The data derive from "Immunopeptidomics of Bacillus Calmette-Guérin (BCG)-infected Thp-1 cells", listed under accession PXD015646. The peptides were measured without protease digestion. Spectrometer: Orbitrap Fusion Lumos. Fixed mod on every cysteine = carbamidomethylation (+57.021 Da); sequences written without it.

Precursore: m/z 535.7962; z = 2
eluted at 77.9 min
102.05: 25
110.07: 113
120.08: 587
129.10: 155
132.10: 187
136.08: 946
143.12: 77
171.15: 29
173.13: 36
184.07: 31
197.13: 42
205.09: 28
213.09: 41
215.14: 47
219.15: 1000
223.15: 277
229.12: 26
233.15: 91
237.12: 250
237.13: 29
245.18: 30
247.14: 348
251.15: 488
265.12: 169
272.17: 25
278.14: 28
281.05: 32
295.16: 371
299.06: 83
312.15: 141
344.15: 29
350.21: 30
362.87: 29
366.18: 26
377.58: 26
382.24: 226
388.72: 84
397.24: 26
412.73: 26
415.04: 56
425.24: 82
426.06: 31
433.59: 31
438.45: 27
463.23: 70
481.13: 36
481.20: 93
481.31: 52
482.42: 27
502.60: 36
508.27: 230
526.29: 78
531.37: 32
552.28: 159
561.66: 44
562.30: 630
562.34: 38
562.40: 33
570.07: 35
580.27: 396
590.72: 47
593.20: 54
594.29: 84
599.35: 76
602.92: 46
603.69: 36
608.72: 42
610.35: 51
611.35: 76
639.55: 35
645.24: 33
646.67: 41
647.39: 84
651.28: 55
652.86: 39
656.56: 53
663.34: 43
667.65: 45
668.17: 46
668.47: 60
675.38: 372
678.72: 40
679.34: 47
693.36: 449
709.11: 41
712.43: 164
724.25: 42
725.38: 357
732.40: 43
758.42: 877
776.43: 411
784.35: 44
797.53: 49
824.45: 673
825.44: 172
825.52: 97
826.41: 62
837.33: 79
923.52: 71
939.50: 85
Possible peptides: {"FVVDEVHLI": "confident"}
Chemical formula: C51H79N11O14; Calculated monoisotopic mass: 1069.5808 Da; Precursor mass error: -2.8 ppm; Share of listed intensity explained: 30%; Cleavages seen: 8 of 8; Measured neutral mass: 1069.578 Da
What each peak is: 102.05 immonium E; 110.07 immonium H; 120.08 immonium F; 132.10 y1; 219.15 a2; 245.18 y2; 247.14 b2; 344.15 internal-VDE; 366.18 internal-EVH; 382.24 y3; 412.73 y7 2+; 481.20 internal-DEVH; 481.31 y4; 610.35 y5; 725.38 y6; 824.45 y7; 826.41 b7; 923.52 y8; 939.50 b8